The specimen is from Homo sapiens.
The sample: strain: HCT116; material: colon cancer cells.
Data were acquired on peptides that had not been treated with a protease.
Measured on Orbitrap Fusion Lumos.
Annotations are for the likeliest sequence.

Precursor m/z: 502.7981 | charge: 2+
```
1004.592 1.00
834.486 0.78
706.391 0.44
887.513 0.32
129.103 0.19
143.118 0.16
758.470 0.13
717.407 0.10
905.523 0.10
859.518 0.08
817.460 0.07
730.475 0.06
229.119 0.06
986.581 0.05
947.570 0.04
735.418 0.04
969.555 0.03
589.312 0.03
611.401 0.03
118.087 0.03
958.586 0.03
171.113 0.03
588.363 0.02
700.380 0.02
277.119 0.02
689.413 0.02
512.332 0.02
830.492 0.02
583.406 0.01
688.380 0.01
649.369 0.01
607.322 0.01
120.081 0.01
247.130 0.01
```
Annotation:
  118.09 y1
  247.13 y2
  649.37 y5
  706.39 y6
  834.49 y7
  947.57 y8
  171.11 b2
  512.33 b5
  611.40 b6
  758.47 b7
  887.51 b8
  229.12 y2-H2O
  688.38 y6-H2O
  817.46 y7-NH3
  143.12 a2
  583.41 a6
  730.48 a7
  859.52 a8
  1004.59 prec
  277.12 internal FE
  120.08 immonium F
Hits:
  GLKGRVFEV: 99%
Mods: none; Chemical formula: C46H77N13O12; Calculated mass: 1003.5815 Da; Bond coverage: 8 of 8; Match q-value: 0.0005; Organism: Homo sapiens; Measured neutral mass: 1003.582 Da; Stretches of unproven order: none